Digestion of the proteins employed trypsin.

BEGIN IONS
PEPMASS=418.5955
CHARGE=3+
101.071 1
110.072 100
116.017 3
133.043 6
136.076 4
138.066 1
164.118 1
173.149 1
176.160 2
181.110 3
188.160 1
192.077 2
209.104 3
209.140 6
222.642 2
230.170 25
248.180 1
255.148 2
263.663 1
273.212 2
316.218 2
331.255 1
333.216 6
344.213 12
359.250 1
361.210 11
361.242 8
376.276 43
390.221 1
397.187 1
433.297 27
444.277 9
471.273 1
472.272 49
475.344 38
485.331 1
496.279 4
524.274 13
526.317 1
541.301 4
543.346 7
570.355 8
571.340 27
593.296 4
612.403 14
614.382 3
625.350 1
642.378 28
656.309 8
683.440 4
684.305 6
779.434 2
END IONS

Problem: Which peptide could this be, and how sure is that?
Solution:
1. [+229.1629]-NQVAHVK[+229.1629], probability 99%

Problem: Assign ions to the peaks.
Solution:
110.07  imm H
472.27  b2+
376.28  y1+
475.34  y2+
642.38  b4+
571.34  b3+
230.17  cleaved tag
612.40  y3+
344.21  b1+
444.28  a2+
543.35  a3+
683.44  y4+
209.10  internal AH
614.38  a4+
181.11  internal AH-CO
779.43  b5+
316.22  a1+
101.07  imm Q
390.22  b5++
359.25  y1-NH3+
625.35  b4-NH3+

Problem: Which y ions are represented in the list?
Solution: y1, y2, y3 and y4.